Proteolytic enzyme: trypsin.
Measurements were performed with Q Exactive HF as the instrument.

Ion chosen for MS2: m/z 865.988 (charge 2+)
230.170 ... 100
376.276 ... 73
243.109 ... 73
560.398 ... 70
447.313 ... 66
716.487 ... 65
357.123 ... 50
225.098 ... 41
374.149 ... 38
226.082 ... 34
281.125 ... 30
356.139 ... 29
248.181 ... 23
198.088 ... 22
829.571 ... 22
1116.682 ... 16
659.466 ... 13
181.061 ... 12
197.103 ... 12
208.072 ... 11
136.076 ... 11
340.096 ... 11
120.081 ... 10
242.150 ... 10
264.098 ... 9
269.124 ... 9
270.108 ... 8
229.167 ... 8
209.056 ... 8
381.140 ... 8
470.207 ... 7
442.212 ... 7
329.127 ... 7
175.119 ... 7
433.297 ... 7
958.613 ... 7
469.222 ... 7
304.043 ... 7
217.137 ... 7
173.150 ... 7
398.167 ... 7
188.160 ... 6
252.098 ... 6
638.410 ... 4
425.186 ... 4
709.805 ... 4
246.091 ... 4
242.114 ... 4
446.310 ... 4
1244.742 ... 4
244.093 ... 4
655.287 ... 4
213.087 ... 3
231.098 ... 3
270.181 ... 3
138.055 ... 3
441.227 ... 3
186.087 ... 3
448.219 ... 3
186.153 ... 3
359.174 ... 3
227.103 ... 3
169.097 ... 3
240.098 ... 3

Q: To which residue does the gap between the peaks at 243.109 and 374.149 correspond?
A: The match is methionine (M): gap 131.040, residue mass 131.040.

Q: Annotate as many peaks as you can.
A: int QG at 186.087, int TE-H2O at 213.087, b_2-H2O at 225.098, b_2-NH3 at 226.082, whole tag at 230.170, int TE at 231.098, int LQ at 242.150, b_2 at 243.109, int NM at 246.091, int IGV at 270.181, b_3-H2O at 356.139, b_3-NH3 at 357.123, int NML at 359.174, b_3 at 374.149, y_1 at 376.276, y_2 at 447.313, b_4-H2O at 469.222, b_4-NH3 at 470.207, y_3 at 560.398, b_6-NH3 at 655.287, y_4 at 659.466, y_5 at 716.487, y_6 at 829.571, y_7 at 958.613, y_9 at 1116.682, y_10 at 1244.742

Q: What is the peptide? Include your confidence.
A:
* QNMLQGTEIGVLAK[TMT6plex] (high)

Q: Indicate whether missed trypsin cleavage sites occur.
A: None present.

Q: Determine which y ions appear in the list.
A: y1, y2, y3, y4, y5, y6, y7, y9 and y10.